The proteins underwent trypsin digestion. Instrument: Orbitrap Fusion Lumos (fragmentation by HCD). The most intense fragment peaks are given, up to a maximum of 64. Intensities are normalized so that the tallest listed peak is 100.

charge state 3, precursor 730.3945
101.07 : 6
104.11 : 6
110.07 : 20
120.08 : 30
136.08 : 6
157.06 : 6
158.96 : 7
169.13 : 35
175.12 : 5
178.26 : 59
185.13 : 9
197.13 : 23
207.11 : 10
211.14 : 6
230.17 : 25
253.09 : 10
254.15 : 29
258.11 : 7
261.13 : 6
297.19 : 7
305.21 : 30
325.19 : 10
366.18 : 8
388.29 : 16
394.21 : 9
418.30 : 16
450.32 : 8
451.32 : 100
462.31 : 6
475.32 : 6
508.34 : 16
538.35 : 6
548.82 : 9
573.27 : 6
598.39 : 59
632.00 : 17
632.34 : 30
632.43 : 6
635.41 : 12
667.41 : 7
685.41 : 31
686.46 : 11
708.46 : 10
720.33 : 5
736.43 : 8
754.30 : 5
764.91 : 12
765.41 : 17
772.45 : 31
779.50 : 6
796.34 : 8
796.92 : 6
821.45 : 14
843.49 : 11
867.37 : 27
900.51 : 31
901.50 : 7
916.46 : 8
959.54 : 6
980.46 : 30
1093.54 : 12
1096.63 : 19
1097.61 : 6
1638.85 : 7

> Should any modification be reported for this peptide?
Yes. Modification entry: oxidation on M7 and a TMTpro tag on K17.

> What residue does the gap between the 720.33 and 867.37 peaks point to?
The gap equals 147.04 and corresponds to methionine (M) with oxidation, which has a residue mass of 147.04.

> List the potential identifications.
#1 LAMQEFM[+15.9949]ILPVGASSFK[+304.2071]	0.98

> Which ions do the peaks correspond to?
101.07,immonium Q
120.08,immonium F
169.13,internal PV-CO
185.13,b2
197.13,internal PV
211.14,internal LP
254.15,internal PVG
258.11,internal QE
261.13,internal M[+15.9949]I
305.21,tag ion
325.19,internal PVGA
451.32,y1
548.82,y8++
573.27,b5
598.39,y2
667.41,y3-H2O
685.41,y3
720.33,b6
772.45,y4
843.49,y5
867.37,b7
900.51,y6
916.46,b8-CH4SO
980.46,b8
1093.54,b9
1096.63,y8

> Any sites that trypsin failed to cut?
None present.

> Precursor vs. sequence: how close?
The mass error is +0.9 ppm, as the calculated m/z is 730.3938.

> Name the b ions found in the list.
b2, b5, b6, b7, b8 and b9.